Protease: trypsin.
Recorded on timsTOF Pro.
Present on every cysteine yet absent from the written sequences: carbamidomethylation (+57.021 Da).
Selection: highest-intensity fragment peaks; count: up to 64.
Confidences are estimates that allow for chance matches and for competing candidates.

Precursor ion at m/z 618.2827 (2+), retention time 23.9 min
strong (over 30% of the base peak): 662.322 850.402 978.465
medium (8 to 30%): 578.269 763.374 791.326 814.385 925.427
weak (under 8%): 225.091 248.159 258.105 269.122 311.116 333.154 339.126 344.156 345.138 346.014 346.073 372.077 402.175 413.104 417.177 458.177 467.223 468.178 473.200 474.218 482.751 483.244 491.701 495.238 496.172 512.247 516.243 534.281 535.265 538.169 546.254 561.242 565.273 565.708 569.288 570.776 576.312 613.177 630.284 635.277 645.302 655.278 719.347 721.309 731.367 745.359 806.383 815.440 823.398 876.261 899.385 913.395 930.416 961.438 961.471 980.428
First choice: DAAQSTPAFGDR
Confidence: 90%
Intensity explained: 53% | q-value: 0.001
Peak annotations: 258.105 -> b3, 473.200 -> b5, 565.273 -> y5, 645.302 -> y6-NH3, 662.322 -> y6, 745.359 -> y7-H2O, 763.374 -> y7, 850.402 -> y8, 961.438 -> y9-NH3, 978.465 -> y9